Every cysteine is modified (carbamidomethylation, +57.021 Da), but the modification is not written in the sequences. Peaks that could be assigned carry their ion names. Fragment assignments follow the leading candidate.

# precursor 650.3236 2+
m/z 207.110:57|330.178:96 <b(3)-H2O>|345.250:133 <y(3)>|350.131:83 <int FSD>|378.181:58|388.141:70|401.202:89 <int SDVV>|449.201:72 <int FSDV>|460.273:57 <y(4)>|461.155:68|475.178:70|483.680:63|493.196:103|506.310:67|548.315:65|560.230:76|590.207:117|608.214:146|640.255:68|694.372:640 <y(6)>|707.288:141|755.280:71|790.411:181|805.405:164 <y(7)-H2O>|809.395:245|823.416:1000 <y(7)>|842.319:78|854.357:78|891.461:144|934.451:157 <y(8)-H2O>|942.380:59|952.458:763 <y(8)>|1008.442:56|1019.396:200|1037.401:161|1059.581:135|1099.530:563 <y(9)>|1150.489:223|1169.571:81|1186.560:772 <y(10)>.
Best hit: ISFEEFSDVVK, probability 99%
Modified residues: none; Chemical formula: C60H90N12O20; Theoretical neutral mass: 1298.6394 Da; Precursor error: -5.2 ppm; Bonds covered: 7 of 10; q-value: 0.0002; Precursor neutral mass: 1298.633 Da; Stretches of unproven order: F6-S7, V9-K11

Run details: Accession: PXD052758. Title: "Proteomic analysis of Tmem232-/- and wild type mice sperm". The analysed material came from Mus musculus. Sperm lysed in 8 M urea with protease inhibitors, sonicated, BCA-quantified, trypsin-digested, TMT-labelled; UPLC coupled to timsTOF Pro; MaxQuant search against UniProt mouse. Recorded for this sample: material: sperm from caudal epididymis; time: 8 weeks old; multiplexed genotypes: Tmem232 knockout and wild type. Peptides were generated by digestion with trypsin. Note that the instrument was timsTOF Pro. Charge deconvolution was applied to those fragments whose charge was readable.